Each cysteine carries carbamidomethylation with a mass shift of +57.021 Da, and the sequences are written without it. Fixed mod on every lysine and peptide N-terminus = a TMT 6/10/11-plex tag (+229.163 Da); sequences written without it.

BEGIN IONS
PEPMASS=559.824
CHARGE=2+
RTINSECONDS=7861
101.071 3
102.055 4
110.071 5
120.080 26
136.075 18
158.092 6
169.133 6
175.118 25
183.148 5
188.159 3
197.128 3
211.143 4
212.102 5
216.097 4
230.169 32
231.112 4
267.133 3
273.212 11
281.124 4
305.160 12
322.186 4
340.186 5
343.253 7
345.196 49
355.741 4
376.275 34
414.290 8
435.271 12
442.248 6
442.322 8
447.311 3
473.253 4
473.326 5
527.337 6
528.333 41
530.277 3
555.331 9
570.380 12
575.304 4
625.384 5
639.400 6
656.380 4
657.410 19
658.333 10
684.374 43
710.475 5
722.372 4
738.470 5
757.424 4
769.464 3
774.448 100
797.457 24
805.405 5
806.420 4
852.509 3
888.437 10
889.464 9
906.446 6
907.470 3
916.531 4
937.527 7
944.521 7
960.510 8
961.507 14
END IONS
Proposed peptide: DPLELFR
Match confidence: near certain
Runners-up: none
Modified residues: only the fixed ones | Elemental formula: C49[13C]4H84N11[15N]O14 | Calculated mass: 1117.6334 Da | Explained intensity: 55% | Backbone bonds with an ion: 6 of 6 | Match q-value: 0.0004 | Protein's organism: Felis catus | Precursor neutral mass: 1117.633 Da | Residues whose order the peaks leave open: none
Assignments: 102.06 imm E | 120.08 imm F | 158.09 y1-NH3 | 175.12 y1 | 183.15 PL-CO internal | 211.14 PL internal | 230.17 cleaved tag | 305.16 y2-NH3 | 322.19 y2 | 340.19 PLE internal | 345.20 b1 | 435.27 y3 | 442.25 b2 | 527.34 a3 | 555.33 b3 | 656.38 a4 | 684.37 b4 | 757.42 y6-NH3 | 769.46 a5 | 774.45 y6 | 797.46 b5 | 916.53 a6 | 944.52 b6

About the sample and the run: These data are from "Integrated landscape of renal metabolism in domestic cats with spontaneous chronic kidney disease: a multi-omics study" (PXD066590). In terms of species, the sample is from Felis catus. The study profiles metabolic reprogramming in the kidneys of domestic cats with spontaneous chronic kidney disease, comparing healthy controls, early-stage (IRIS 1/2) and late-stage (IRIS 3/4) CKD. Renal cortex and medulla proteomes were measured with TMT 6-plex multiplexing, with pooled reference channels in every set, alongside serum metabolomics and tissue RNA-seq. Sample details: material: kidney cortex. Proteins were proteolysed with trypsin. Measurements were performed with Orbitrap Fusion Lumos as the instrument.